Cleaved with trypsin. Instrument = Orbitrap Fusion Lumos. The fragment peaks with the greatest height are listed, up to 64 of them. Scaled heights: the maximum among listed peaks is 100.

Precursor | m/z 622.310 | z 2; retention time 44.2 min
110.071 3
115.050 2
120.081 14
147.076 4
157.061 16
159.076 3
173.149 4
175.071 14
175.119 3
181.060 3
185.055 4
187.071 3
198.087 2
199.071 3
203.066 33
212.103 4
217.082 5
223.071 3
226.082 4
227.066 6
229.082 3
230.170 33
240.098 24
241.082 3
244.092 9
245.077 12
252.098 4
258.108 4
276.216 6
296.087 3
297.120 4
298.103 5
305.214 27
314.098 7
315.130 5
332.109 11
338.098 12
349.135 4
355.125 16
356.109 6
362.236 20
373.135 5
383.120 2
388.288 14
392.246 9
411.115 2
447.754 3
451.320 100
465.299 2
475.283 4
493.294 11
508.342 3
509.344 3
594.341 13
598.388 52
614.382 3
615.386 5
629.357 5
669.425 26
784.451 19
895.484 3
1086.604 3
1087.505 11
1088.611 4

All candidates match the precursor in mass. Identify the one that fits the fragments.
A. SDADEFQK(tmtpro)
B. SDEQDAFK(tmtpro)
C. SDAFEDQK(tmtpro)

B, i.e. SDEQDAFK(tmtpro). Matched ions (b and y): 2 for A, 6 for B and 2 for C.

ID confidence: 99%
Peak annotations: 451.32: y1, 598.39: y2, 669.43: y3, 784.45: y4, 203.07: b2, 332.11: b3, 895.48: y5-NH3, 447.75: y5-H2O^2, 185.06: b2-H2O, 314.10: b3-H2O, 175.07: a2, 159.08: DA-CO internal, 187.07: DA internal, 217.08: DE-CO internal, 227.07: DE-H2O internal, 240.10: EQ-H2O internal, 244.09: QD internal, 245.08: DE internal, 258.11: EQ internal, 315.13: QDA internal, 355.13: DEQ-H2O internal, 373.14: DEQ internal, 120.08: immonium F, 305.21: cleaved tag